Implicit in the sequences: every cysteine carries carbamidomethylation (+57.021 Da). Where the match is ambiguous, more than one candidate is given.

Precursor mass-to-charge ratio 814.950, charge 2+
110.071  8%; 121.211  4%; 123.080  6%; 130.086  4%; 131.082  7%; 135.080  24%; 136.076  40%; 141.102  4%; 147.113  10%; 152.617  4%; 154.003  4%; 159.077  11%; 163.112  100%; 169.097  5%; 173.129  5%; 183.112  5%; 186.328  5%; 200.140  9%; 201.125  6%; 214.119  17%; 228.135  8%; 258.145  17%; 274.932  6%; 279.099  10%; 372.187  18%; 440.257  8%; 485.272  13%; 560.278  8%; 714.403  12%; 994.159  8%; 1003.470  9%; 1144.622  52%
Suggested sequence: SAVNIPGLYPDILEK
Confidence: 90%
PTMs: none; Elemental formula: C75H121N17O23; Intensity explained: 49%; Organism: Synechococcus elongatus; Measured neutral mass: 1627.885 Da; Residues the ladder does not order: S1-A2, P6-Y9, P10-E14
Fragment matches: 130.086 y1-NH3 | 131.082 a2 | 136.076 imm(Y) | 147.113 y1 | 159.077 b2 | 200.140 internal-NI-CO | 214.119 internal-VN | 228.135 internal-NI | 258.145 b3 | 372.187 b4 | 485.272 b5 | 714.403 y6 | 1144.622 y10

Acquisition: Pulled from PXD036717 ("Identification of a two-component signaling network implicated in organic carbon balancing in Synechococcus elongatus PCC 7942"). Biological source: Synechococcus elongatus PCC 7942 = FACHB-805. APEX2 proximity labeling with biotin phenol and H2O2, streptavidin enrichment, SDS-PAGE, in-gel trypsin digestion; nanoLC C18 with Easy-nLC 1000, Q Exactive, top-15 DDA with HCD. Conditions of this sample: strain: PCC 7942; material: cells; genotype: sucrose export strain (CscB-SPS); extract: streptavidin-enriched biotinylated proteins; comparison: CikB-APEX2 bait versus parent strain without fusion. The proteins were cleaved with trypsin. Measurements were performed with Q Exactive as the instrument. These are deconvoluted peaks, so an ion of higher charge, the precursor included, can appear at its 1+ m/z.